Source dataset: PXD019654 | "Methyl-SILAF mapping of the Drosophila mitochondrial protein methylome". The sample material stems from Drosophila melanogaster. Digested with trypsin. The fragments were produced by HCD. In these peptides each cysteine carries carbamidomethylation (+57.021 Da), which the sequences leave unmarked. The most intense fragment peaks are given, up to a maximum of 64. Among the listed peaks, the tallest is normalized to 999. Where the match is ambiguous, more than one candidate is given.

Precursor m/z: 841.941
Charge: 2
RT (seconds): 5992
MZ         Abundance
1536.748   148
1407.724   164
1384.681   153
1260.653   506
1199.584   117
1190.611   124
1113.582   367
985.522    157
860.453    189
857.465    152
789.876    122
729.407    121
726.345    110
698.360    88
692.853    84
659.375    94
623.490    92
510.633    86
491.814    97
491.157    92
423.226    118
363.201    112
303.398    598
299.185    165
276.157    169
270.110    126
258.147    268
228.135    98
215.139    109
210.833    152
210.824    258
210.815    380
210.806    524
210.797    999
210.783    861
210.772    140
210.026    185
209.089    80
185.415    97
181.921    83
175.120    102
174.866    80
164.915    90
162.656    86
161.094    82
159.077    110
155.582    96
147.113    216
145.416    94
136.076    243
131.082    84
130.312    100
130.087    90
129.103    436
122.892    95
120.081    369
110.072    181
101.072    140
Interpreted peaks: y1 (147.113), y2 (276.157), y3 (423.226), y5 (698.360), y12 (1384.681), y12++ (692.853), b3 (299.185), b7 (729.407), b9 (857.465), b10 (985.522), b11 (1113.582), b12 (1260.653), b13 (1407.724), b14 (1536.748), y1-H2O (129.103), y1-NH3 (130.087), y2-H2O (258.147), internal GIG (228.135), Imm-Q (101.072), Imm-F (120.081), Imm-Y (136.076)
Peptide matches:
  AARPYGIGAQQFFEK: 99%
Modifications: none; Calculated mass: 1681.8576 Da; Backbone bonds with an ion: 8 of 14; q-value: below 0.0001